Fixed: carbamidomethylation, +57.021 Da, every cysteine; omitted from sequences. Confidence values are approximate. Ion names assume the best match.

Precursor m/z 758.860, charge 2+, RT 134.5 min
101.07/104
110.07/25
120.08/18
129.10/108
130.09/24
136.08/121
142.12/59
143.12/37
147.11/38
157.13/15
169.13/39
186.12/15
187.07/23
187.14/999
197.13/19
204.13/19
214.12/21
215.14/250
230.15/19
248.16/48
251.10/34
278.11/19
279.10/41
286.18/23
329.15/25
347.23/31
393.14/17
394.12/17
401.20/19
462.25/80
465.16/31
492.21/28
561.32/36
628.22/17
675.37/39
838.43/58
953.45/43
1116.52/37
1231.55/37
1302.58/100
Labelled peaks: 147.11 is y1 +K, 248.16 is y2 +T, 347.23 is y3 +V, 462.25 is y4 +D, 561.32 is y5 +V, 675.37 is y6 +N, 838.43 is y7 +Y, 953.45 is y8 +D, 1116.52 is y9 +Y, 1231.55 is y10 +D, 1302.58 is y11 +A, 215.14 is b2 +TI, 286.18 is b3 +A, 401.20 is b4 +D, 129.10 is y1-18, 130.09 is y1-17, 230.15 is y2-18, 197.13 is b2-18, 187.14 is a2, 186.12 is NV-28 internal, 187.07 is AD internal, 214.12 is NV internal, 251.10 is DY-28 internal, 278.11 is YN internal, 279.10 is DY internal, 329.15 is NVD internal, 393.14 is DYN internal, 394.12 is DYD internal, 465.16 is ADYD internal, 492.21 is DYNV internal, 136.08 is imm. Y
Proposed peptides:
* TIADYDYNVDVTK - 99%
Modified residues: none
Monoisotopic mass: 1515.7093 Da
Cleavages seen: 11 of 12
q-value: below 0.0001
From protein: Fructose-1,6-bisphosphate aldolase (fba, A0ABR4R8W4)
Position in protein: 114-126
Organism: Bordetella bronchiseptica
Order not fixed by the main ion series: T1-I2

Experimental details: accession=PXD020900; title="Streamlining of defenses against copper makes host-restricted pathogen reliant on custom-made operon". Sample from Bordetella bronchiseptica. The sample: material: cells; medium: Stainer-Scholte medium. The digesting enzyme was trypsin. MS instrument: Q Exactive.